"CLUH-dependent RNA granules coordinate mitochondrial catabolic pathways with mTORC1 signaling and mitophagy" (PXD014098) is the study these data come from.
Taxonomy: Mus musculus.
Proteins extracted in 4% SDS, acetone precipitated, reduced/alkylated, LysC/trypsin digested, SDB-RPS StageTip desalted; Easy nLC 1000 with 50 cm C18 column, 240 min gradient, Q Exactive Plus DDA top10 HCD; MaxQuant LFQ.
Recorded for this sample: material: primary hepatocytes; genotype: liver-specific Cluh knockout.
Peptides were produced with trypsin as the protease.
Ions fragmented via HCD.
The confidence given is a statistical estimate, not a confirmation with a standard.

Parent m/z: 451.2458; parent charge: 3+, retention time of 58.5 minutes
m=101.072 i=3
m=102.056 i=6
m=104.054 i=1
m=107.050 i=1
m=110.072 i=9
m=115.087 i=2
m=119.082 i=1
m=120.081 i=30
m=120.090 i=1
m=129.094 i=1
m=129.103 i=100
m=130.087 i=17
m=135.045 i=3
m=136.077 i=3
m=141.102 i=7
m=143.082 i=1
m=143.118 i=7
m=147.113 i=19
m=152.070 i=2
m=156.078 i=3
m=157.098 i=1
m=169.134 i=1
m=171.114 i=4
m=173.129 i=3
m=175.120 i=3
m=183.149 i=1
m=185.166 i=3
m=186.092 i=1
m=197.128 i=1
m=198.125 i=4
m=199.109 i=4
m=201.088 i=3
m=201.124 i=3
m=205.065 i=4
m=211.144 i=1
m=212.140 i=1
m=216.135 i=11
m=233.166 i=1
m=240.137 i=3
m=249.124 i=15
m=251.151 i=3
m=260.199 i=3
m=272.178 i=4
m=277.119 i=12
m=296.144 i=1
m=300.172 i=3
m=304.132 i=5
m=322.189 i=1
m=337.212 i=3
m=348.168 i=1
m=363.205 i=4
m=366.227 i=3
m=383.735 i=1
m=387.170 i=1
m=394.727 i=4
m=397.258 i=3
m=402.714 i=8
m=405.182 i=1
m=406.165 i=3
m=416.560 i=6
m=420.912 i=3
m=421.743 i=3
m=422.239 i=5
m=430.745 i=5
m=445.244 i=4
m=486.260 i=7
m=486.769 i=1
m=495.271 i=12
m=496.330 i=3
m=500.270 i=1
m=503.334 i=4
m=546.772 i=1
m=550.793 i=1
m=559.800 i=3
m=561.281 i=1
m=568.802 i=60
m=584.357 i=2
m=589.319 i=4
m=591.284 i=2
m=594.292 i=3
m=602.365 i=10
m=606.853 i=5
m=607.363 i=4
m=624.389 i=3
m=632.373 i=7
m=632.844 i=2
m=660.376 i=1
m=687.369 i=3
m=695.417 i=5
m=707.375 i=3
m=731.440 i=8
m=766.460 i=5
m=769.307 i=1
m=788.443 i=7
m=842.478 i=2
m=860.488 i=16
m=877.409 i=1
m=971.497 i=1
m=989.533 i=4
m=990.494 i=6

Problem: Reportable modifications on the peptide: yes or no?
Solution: Nope.

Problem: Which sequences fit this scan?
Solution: SKFEEVERSLK (0.99)

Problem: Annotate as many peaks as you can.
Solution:
Imm-E: 102.06
Imm-F: 120.08
y1-H2O+: 129.10
y1-NH3+: 130.09
y1+: 147.11
int. SL-CO: 173.13
b2-H2O+: 198.13
b2-NH3+: 199.11
int. SL: 201.12
b2+: 216.14
int. FE-CO: 249.12
y2+: 260.20
int. FE: 277.12
b3+: 363.21
y6++: 366.23
int. FEE: 406.17
y7-H2O++: 421.74
y7-NH3++: 422.24
y7++: 430.75
precursor-H2O+++: 445.24
y8-H2O++: 486.26
y8++: 495.27
y4+: 503.33
b9++: 546.77
y9-H2O++: 559.80
y9++: 568.80
y5+: 632.37
y10++: 632.84
y6+: 731.44
y7-H2O+: 842.48
y7+: 860.49
y8+: 989.53

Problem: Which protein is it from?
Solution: Glucosidase 2 subunit beta (Prkcsh, O08795), residues 368 to 378.

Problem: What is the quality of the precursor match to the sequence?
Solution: The expected m/z is 451.2454, making the error +0.9 ppm.

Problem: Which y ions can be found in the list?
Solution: y1, y2, y4, y5, y6, y7, y8, y9 and y10.

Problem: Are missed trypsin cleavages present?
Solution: The sequence shows 2: after K2 and R8.